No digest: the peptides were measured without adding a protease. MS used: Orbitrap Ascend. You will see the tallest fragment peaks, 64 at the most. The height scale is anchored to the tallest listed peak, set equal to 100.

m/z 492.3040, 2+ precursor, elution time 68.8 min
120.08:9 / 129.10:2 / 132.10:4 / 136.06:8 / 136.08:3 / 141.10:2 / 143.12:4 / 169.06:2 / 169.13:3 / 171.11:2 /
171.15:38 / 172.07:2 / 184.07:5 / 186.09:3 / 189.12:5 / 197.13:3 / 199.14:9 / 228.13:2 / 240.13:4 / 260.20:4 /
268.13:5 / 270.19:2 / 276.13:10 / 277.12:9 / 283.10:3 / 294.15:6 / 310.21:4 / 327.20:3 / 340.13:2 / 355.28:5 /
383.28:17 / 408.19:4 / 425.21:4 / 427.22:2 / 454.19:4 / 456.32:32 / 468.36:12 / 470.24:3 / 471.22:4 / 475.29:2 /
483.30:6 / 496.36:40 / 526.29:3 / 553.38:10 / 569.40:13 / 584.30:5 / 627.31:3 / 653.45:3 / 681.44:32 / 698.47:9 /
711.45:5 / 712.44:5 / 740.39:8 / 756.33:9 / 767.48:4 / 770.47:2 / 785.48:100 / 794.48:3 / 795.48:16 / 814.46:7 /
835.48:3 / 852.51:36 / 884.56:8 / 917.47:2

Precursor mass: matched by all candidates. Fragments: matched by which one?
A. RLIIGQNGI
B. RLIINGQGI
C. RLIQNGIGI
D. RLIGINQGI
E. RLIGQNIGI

Result: A, RLIIGQNGI.

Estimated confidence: 99%
Fragment assignments: 496.36 -> b4, 852.51 -> b8, 681.44 -> b6, 383.28 -> b3, 795.48 -> b7, 468.36 -> a4, 553.38 -> b5, 483.30 -> p-18^2+, 355.28 -> a3, 584.30 -> y6-17, 189.12 -> y2, 132.10 -> y1, 471.22 -> y5-17, 835.48 -> b8-17, 653.45 -> a6, 171.11 -> y2-18, 270.19 -> b2